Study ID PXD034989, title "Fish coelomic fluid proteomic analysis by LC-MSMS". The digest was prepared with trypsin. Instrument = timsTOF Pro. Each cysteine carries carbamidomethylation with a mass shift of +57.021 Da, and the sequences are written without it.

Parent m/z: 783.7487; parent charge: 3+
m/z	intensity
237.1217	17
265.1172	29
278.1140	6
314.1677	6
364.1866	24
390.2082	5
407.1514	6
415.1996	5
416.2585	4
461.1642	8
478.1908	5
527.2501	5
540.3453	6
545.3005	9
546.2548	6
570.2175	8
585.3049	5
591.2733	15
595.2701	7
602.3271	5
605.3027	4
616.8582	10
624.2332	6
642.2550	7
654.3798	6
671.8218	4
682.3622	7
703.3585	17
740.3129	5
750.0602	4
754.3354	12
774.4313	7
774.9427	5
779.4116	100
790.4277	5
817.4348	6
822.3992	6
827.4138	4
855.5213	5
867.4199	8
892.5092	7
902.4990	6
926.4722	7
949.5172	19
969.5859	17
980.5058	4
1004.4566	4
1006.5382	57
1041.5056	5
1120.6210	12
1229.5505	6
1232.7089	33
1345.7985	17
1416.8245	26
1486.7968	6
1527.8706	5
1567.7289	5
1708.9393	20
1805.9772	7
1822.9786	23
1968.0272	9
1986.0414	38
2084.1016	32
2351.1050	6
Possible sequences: {"TYVYNYEALLLGGLPHEGLAR": 0.99}
PTMs: none; Formula: C109H165N27O31; Calculated mass: 2348.2165 Da; Bond coverage: 15 of 20; Measured neutral mass: 2348.224 Da; Order not shown by the fragments: Y6-E7, G18-R21
Assignments: 237.1217 (a2) | 265.1172 (b2) | 278.1140 (int YN) | 314.1677 (int EAL) | 364.1866 (b3) | 390.2082 (y7 2+) | 416.2585 (y4) | 478.1908 (int NYEA) | 527.2501 (b4) | 545.3005 (y5) | 570.2175 (int YNYE) | 605.3027 (int PHEGLA) | 616.8582 (y12 2+) | 682.3622 (y6) | 750.0602 (y20 3+) | 779.4116 (y7) | 892.5092 (y8) | 949.5172 (y9) | 1006.5382 (y10) | 1232.7089 (y12) | 1345.7985 (y13) | 1416.8245 (y14) | 1527.8706 (y15-H2O) | 1708.9393 (y16) | 1805.9772 (y17-NH3) | 1822.9786 (y17) | 1968.0272 (y18-H2O) | 1986.0414 (y18)